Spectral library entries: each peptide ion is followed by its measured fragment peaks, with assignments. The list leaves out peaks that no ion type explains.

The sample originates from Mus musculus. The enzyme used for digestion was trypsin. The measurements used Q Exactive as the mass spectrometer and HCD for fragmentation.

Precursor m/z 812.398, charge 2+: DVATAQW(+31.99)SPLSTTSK
129.102/48 <y1-H2O>
130.086/18 <y1-NH3>
147.112/35 <y1>
187.107/83 <a2>
215.102/100 <b2>
286.138/60 <b3>
369.176/48 <b4-H2O>
436.241/21 <y4>
523.272/55 <y5>
733.406/67 <y7>
820.438/51 <y8>
1038.508/56 <y9>
1149.539/23 <y10-NH3>
1237.604/45 <y11>
1338.659/27 <y12>
1409.688/18 <y13>
Est. probability: 90%

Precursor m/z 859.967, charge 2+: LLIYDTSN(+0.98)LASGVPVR
136.076/40 <imm. Y>
175.119/28 <y1>
199.180/63 <a2>
201.123/33 <N(+0.98)L-CO internal>
227.175/100 <b2>
229.118/18 <N(+0.98)L internal>
371.240/39 <y3>
614.361/26 <y6>
685.399/28 <y7>
798.479/17 <y8>
913.506/32 <y9>
1000.546/37 <y10>
1101.589/34 <y11>
1216.615/59 <y12>
1361.666/21 <y13-H2O>
1379.690/96 <y13>
Est. probability: 99%